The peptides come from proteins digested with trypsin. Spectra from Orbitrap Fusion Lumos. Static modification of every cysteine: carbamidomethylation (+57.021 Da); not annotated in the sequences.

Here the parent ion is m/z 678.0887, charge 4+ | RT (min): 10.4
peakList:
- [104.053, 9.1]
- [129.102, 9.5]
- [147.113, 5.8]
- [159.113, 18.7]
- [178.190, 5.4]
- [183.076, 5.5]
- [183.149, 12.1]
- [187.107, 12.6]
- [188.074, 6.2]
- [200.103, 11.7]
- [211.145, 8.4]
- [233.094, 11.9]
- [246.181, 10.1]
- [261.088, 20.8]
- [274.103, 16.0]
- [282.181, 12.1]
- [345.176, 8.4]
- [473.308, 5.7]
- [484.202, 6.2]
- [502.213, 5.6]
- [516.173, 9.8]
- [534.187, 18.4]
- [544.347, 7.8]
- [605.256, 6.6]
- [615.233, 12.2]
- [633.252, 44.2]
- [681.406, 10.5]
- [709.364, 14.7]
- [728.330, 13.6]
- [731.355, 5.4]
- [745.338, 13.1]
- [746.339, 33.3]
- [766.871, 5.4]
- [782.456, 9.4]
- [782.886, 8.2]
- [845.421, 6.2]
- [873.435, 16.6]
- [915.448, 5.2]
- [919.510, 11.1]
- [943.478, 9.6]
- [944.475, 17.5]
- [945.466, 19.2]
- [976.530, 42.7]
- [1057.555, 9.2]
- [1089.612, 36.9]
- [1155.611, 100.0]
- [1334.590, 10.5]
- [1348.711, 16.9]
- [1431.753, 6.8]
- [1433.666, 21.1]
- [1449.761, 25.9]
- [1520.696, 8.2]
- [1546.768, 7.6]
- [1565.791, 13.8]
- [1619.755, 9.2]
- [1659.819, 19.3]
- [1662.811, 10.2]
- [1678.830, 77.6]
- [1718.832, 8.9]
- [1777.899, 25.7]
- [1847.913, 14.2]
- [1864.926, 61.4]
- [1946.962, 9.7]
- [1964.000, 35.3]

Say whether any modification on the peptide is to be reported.
No modifications to list.

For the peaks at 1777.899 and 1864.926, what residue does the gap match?
Peak-to-peak difference 87.027; matches serine (S), residue mass 87.032.

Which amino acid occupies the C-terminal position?
Lysine, i.e. K.

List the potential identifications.
METGDVIVSVNDTCVLGHTHAQVVK [0.99]

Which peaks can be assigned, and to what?
104.053 imm(M) | 129.102 y1-H2O | 147.113 y1 | 159.113 int. VS-CO | 187.107 int. VS | 200.103 int. AQ | 233.094 a2 | 246.181 y2 | 261.088 b2 | 274.103 int. TGD | 473.308 y4 | 516.173 b5-H2O | 534.187 b5 | 544.347 y5 | 605.256 a6 | 633.252 b6 | 681.406 y6 | 728.330 b7-H2O | 746.339 b7 | 782.456 y7 | 919.510 y8 | 976.530 y9 | 1089.612 y10 | 1348.711 y12 | 1431.753 y13-H2O | 1449.761 y13 | 1546.768 y14-H2O | 1678.830 y15 | 1777.899 y16 | 1847.913 y17-NH3 | 1864.926 y17 | 1946.962 y18-NH3 | 1964.000 y18

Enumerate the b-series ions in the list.
b2, b5, b6 and b7.

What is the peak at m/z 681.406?
The peak at m/z 681.406 belongs to y6, i.e. the last 6 residues (HAQVVK), charge 1+.

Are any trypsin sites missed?
No missed sites.

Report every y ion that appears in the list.
y1, y2, y4, y5, y6, y7, y8, y9, y10, y12, y13, y15, y16, y17 and y18.